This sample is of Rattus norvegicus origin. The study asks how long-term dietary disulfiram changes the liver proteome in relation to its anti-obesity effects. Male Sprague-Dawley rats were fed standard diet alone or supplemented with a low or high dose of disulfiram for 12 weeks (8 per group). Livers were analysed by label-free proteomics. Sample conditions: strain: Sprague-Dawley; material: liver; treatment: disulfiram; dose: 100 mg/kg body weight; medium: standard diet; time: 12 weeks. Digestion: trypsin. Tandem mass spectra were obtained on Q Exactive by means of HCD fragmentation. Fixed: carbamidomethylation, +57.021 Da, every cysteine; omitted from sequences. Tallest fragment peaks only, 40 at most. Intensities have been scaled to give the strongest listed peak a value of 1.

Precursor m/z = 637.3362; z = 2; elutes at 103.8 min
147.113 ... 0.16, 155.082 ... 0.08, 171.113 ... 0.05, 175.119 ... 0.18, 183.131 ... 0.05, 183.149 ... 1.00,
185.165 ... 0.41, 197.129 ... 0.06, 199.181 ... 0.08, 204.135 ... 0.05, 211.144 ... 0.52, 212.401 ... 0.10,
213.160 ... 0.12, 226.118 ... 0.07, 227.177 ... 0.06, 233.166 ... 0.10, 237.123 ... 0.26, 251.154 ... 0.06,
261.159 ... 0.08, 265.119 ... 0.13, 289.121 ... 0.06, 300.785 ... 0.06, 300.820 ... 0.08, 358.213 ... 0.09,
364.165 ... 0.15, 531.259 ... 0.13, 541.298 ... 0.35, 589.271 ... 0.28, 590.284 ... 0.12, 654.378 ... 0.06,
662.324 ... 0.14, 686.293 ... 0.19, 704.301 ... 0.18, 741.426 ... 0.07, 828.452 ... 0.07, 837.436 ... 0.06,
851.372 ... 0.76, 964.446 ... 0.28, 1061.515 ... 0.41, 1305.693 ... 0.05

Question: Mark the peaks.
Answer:
- 147.113: y1 +K
- 204.135: y2 +G
- 364.165: y3 +C
- 589.271: y5 +PQ
- 704.301: y6 +S[Formyl]
- 851.372: y7 +F
- 964.446: y8 +L
- 1061.515: y9 +P
- 531.259: y9^2
- 213.160: b2 +VI
- 686.293: y6-H2O
- 185.165: a2
- 183.149: internal IP-CO
- 211.144: internal IP
- 226.118: internal PQ
- 233.166: internal LF-CO
- 261.159: internal LF
- 358.213: internal PLF

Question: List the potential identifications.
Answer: VIPLFS[Formyl]PQCGK (confidence 90%)